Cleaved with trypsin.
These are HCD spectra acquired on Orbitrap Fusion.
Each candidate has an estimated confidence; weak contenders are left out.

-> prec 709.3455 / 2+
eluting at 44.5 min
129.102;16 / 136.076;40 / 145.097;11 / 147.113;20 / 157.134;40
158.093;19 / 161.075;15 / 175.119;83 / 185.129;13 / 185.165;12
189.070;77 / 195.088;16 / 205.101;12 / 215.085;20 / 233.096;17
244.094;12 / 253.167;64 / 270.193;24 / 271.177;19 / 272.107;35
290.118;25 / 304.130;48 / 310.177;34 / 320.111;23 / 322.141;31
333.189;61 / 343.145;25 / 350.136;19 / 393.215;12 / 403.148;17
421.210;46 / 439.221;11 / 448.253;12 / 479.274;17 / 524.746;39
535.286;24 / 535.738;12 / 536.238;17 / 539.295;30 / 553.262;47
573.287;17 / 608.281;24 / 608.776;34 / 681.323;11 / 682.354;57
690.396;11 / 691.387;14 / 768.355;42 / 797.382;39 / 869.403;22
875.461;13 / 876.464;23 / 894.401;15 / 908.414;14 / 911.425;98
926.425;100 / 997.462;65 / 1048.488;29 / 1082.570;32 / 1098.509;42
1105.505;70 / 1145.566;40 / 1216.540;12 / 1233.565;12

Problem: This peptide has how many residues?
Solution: Number of residues: 13.

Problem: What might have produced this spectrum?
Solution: ALQGHNDFSSVSR, 99%

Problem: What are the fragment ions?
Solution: {"a2": 157.134, "y1-NH3": 158.093, "y1": 175.119, "b2": 185.129, "internal FSS-H2O": 304.130, "internal FSS": 322.141, "internal DFS": 350.136, "internal FSSV": 421.210, "y4": 448.253, "y9++": 524.746, "y5": 535.286, "y10++": 553.262, "y11-H2O++": 608.281, "y11-NH3++": 608.776, "y6": 682.354, "y7": 797.382, "y8-NH3": 894.401, "y8": 911.425, "y9": 1048.488, "y10": 1105.505, "y11-NH3": 1216.540, "y11": 1233.565}
Likely also present: MGMTAGTSQNEYK, 2+, precursor 709.31. Ions: y1 147.113, b2 189.070, y2 310.177, b3 320.111, y3 439.221, y5 681.323, y6 768.355, y7 869.403, y8 926.425, y9 997.462, y10 1098.509